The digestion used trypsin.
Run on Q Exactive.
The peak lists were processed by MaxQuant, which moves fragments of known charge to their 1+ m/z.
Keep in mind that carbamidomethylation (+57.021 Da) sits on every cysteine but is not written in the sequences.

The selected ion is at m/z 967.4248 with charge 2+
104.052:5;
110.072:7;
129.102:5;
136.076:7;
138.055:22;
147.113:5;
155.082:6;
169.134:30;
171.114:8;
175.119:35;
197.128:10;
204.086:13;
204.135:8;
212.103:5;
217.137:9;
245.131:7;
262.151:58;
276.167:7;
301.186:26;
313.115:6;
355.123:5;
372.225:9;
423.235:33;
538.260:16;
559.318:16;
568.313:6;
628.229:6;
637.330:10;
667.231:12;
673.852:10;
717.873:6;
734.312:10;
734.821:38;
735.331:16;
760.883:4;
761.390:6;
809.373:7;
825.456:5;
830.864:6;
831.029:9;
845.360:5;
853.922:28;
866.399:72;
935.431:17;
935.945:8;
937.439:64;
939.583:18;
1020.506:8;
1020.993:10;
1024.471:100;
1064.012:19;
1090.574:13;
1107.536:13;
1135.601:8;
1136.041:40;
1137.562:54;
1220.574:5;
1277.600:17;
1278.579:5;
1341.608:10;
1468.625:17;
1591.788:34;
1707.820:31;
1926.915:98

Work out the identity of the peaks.
104.052 imm(M) | 175.119 y1 | 217.137 a2 | 245.131 b2 | 276.167 y2 | 423.235 y3 | 538.260 y4 | 637.330 y5 | 735.331 y6-NH3 | 809.373 y7 | 845.360 y17++ | 866.399 y8 | 935.431 parent-CH4SO++ | 937.439 y9 | 1024.471 y10 | 1137.562 y11 | 1341.608 y13

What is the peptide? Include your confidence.
LMGSGM[+15.9949]GM[+15.9949]LSAGGDVDFTR - very strong

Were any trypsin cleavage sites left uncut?
No site was missed.